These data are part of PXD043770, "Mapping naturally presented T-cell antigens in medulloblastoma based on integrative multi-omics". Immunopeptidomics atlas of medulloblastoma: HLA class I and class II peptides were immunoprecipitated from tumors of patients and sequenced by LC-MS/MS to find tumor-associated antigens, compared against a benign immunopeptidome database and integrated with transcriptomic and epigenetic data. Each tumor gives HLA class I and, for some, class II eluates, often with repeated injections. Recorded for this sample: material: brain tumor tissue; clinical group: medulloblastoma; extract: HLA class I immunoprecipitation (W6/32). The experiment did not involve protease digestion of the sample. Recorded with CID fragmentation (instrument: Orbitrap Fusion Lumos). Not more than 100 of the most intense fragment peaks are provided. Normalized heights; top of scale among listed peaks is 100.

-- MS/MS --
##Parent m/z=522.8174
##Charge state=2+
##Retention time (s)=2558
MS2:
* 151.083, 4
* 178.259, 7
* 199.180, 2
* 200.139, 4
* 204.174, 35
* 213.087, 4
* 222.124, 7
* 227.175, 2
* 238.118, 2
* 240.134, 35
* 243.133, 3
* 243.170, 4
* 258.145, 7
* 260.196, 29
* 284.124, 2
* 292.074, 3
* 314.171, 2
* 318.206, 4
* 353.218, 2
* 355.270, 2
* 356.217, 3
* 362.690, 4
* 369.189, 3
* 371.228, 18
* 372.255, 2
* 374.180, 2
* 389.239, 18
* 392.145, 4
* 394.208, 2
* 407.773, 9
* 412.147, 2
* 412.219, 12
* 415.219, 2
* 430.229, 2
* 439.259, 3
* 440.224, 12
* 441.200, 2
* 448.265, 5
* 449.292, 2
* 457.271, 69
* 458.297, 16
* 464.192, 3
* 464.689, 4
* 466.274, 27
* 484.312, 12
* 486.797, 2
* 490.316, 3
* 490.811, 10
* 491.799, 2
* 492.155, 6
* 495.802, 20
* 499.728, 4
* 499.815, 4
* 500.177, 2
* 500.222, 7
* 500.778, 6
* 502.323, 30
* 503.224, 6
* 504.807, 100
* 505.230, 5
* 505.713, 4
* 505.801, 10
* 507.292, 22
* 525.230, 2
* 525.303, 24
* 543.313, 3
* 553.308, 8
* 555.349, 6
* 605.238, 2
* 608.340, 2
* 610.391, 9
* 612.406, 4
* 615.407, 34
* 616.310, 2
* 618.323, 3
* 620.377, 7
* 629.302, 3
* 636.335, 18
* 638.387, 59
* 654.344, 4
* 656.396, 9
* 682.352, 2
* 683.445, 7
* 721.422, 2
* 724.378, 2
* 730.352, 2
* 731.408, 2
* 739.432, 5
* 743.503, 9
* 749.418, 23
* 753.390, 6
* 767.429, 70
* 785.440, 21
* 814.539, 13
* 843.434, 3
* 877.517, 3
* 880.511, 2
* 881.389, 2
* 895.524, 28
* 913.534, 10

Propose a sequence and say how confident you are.
ETAKLIEKL, probability 0.99

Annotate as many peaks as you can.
{"b(7)-H2O": 767.43, "b(8)++": 457.27, "b(6)-H2O": 638.39, "int(EK-H2O)": 240.13, "y(5)": 615.41, "y(4)": 502.32, "y(2)": 260.20, "b(8)-H2O": 895.52, "b(5)-H2O": 525.30, "b(7)": 785.44, "y(3)": 389.24, "y(3)-H2O": 371.23, "y(8)++": 458.30, "y(7)": 814.54, "y(4)-H2O": 484.31, "b(4)-H2O": 412.22, "b(8)": 913.53, "y(6)": 743.50, "b(6)": 656.40, "y(7)++": 407.77, "int(EK)": 258.15, "b(8)-H2O++": 448.27, "int(AK)": 200.14, "b(2)-H2O": 213.09, "y(2)-NH3": 243.17, "b(5)": 543.31, "int(IE)": 243.13, "int(LIE)": 356.22, "y(6)++": 372.26, "y(8)-H2O++": 449.29, "b(4)": 430.23, "int(LI-CO)": 199.18, "int(KLI)": 355.27, "int(LI)": 227.18, "b(3)-H2O": 284.12}
Probable co-eluting peptide: AELTPHQTF/2 at m/z 522.26, with b(3) 314.17, b(4) 415.22, y(5) 629.30, y(6) 730.35, y(7) 843.43